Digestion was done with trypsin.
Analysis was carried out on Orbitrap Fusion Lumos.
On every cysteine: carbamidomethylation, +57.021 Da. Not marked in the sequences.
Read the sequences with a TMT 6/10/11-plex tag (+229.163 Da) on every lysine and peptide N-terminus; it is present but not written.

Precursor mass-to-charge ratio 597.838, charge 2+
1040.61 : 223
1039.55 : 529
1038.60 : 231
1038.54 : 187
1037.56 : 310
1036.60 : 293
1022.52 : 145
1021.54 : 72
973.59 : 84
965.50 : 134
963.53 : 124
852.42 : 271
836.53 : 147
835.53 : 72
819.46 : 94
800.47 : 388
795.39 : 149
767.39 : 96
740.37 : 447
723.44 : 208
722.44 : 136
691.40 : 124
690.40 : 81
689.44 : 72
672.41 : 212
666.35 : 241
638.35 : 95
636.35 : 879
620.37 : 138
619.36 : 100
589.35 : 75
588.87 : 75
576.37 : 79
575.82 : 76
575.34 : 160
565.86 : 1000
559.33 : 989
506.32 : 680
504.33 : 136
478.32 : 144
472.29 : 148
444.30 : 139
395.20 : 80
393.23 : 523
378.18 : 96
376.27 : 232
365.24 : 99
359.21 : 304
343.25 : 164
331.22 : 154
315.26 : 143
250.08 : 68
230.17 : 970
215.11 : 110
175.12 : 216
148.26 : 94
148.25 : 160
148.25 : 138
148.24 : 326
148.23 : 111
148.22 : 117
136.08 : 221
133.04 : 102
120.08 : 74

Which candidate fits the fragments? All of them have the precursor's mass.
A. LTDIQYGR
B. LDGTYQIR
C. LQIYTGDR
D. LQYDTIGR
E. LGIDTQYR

A; LTDIQYGR.

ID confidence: 99%
Assigned peaks:
- 175.12: y1
- 395.20: y3
- 636.35: y5
- 852.42: y7
- 343.25: b1
- 444.30: b2
- 559.33: b3
- 672.41: b4
- 800.47: b5
- 963.53: b6
- 215.11: y2-NH3
- 378.18: y3-NH3
- 315.26: a1
- 136.08: imm(Y)
- 230.17: tag ion